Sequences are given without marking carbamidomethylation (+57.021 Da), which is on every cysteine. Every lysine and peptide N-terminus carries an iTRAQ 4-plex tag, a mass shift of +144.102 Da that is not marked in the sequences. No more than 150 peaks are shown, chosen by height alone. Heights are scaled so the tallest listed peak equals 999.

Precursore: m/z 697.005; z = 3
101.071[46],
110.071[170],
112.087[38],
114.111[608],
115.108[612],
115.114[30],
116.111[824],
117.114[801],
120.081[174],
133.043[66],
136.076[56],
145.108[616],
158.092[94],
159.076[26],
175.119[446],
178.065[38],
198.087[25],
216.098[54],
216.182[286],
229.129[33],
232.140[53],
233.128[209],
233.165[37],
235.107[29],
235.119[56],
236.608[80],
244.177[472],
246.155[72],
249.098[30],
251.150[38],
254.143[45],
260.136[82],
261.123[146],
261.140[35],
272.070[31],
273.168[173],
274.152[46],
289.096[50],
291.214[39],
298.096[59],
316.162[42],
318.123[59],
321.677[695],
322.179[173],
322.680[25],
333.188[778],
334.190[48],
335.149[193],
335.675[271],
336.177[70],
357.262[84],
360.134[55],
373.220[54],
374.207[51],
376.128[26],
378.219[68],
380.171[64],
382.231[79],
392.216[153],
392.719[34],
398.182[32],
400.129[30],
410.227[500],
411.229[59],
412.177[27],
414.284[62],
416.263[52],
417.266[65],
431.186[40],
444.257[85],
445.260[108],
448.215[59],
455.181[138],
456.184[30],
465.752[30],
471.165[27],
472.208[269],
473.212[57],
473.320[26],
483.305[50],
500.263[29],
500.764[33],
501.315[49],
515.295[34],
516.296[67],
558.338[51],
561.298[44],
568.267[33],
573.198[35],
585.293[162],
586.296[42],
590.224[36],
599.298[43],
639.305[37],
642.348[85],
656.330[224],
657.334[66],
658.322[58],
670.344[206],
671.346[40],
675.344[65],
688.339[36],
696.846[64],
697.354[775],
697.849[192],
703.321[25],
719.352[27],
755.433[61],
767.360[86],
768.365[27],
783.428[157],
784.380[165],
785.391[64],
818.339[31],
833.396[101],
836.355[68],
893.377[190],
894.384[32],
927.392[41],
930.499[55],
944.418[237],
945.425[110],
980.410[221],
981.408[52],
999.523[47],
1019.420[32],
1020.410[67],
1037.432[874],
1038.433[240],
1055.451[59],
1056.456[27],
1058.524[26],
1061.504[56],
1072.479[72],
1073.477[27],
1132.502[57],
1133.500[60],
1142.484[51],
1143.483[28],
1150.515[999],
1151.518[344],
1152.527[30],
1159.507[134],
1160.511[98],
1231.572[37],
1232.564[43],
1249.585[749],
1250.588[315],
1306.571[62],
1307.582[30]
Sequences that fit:
* QHPYLFSQCQAIHCR, probability 0.99
Mods: only the fixed ones | Elemental formula: C88[13C]3H137N28[15N]O24S2 | Calculated mass: 2087.9904 Da | Explained intensity: 46% | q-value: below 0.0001 | Protein match: Leukotriene A-4 hydrolase (Lta4h, P24527) | Protein positions: 128-142 | Precursor neutral mass: 2087.993 Da | Order not fixed by the main ion series: C9-Q10
Explained peaks:
m/z 175.119: y1
m/z 335.149: y2
m/z 472.208: y3
m/z 236.608: y3²⁺
m/z 585.293: y4
m/z 656.330: y5
m/z 944.418: y7
m/z 1072.479: y8
m/z 1159.507: y9
m/z 1306.571: y10
m/z 273.168: b1
m/z 410.227: b2
m/z 254.143: b3²⁺
m/z 670.344: b4
m/z 335.675: b4²⁺
m/z 783.428: b5
m/z 392.216: b5²⁺
m/z 930.499: b6
m/z 465.752: b6²⁺
m/z 158.092: y1-NH3
m/z 318.123: y2-NH3
m/z 455.181: y3-NH3
m/z 568.267: y4-NH3
m/z 639.305: y5-NH3
m/z 767.360: y6-NH3
m/z 927.392: y7-NH3
m/z 1055.451: y8-NH3
m/z 1142.484: y9-NH3
m/z 999.523: b7-H2O
m/z 500.263: b7-H2O²⁺
m/z 382.231: a2
m/z 642.348: a4
m/z 755.433: a5
m/z 360.134: CQA internal
m/z 374.207: PYL internal
m/z 376.128: SQC internal
m/z 398.182: HPY internal
m/z 101.071: immonium Q
m/z 110.071: immonium H
m/z 112.087: immonium R-NH3
m/z 120.081: immonium F
m/z 133.043: immonium C(cam)
m/z 136.076: immonium Y
m/z 145.108: cleaved tag
m/z 114.111: reporter
m/z 115.108: reporter
m/z 115.114: reporter
m/z 116.111: reporter
m/z 117.114: reporter
m/z 336.177: b4²⁺ M+1
m/z 392.719: b5²⁺ M+1
m/z 411.229: b2 M+1
m/z 456.184: y3-NH3 M+1
m/z 473.212: y3 M+1
m/z 500.764: b7-H2O²⁺ M+1
m/z 586.296: y4 M+1
m/z 657.334: y5 M+1
m/z 671.346: b4 M+1
m/z 768.365: y6-NH3 M+1
m/z 945.425: y7 M+1
m/z 1056.456: y8-NH3 M+1
m/z 1073.477: y8 M+1
m/z 1143.483: y9-NH3 M+1
m/z 1160.511: y9 M+1
m/z 1307.582: y10 M+1

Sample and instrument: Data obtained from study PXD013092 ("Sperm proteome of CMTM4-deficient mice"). The sample is from Mus musculus. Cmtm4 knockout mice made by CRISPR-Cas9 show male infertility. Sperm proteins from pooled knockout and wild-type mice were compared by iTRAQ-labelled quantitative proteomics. Protein digestion was performed with trypsin. For these measurements the instrument was Q Exactive.